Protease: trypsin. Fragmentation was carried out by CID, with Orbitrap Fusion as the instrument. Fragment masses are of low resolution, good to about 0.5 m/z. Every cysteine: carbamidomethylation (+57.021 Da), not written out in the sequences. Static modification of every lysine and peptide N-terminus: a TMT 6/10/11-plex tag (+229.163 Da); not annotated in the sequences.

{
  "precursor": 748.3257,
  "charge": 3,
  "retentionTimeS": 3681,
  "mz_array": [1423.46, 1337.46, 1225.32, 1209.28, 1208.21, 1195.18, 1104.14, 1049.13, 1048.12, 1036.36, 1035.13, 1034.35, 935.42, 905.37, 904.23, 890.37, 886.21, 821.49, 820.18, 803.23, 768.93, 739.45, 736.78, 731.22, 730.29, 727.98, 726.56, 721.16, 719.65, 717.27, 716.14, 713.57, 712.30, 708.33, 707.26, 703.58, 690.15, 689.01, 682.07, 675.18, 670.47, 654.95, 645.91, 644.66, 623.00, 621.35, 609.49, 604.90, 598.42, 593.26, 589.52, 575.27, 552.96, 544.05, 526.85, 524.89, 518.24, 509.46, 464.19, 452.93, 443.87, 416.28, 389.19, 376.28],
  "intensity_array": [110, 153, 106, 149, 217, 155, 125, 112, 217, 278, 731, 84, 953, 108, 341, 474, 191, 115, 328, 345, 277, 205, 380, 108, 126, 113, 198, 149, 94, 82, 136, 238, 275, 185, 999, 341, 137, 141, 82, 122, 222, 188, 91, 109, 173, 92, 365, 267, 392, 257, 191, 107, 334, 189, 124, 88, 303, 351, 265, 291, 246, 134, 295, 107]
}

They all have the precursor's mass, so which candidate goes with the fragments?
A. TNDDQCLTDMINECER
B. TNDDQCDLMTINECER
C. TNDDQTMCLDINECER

Choice C, TNDDQTMCLDINECER. How many b and y ions does each candidate match? 8 for A, 9 for B and 17 for C.

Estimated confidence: confident
What each peak is: 464.19 y3, 593.26 y4, 707.26 y5, 820.18 y6, 935.42 y7, 524.89 y8^2+, 604.90 y9^2+, 670.47 y10^2+, 721.16 y11^2+, 675.18 b4, 803.23 b5, 904.23 b6, 518.24 b7^2+, 598.42 b8^2+, 654.95 b9^2+, 1423.46 b10, 768.93 b11^2+, 890.37 b13^2+, 1035.13 b15^2+, 708.33 y5 iso1, 905.37 b6 iso1